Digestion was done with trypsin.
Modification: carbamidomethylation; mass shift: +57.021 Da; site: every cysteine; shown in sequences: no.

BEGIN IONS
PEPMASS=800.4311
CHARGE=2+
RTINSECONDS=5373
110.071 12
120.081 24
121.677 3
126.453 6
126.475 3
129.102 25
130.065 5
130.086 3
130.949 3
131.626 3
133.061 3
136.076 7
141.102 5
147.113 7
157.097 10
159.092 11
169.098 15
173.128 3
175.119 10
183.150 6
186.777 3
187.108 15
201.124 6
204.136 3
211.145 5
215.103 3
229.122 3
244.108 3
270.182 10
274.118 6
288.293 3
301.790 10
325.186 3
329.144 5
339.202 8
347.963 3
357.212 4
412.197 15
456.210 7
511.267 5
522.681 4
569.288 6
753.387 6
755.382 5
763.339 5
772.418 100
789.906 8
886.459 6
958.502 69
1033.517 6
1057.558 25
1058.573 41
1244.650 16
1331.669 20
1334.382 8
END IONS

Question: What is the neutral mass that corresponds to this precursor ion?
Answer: Evaluating 2 × (m/z − 1.00728) gives 1598.848 Da.

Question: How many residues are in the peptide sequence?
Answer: A total of 15 residues.

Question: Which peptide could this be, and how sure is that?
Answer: GVLSWVWPASEALGK (confident, 99%)

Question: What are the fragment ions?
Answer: 129.102: a2, 130.086: y1-NH3, 141.102: internal-PA-CO, 147.113: y1, 157.097: b2, 159.092: Imm-W, 169.098: internal-PA, 173.128: internal-LS-CO, 187.108: y2-NH3, 201.124: internal-LS, 204.136: y2, 270.182: b3, 274.118: internal-SW, 339.202: b4-H2O, 357.212: b4, 456.210: internal-PASEA, 569.288: internal-WVWP, 772.418: y8, 958.502: y9, 1057.558: y10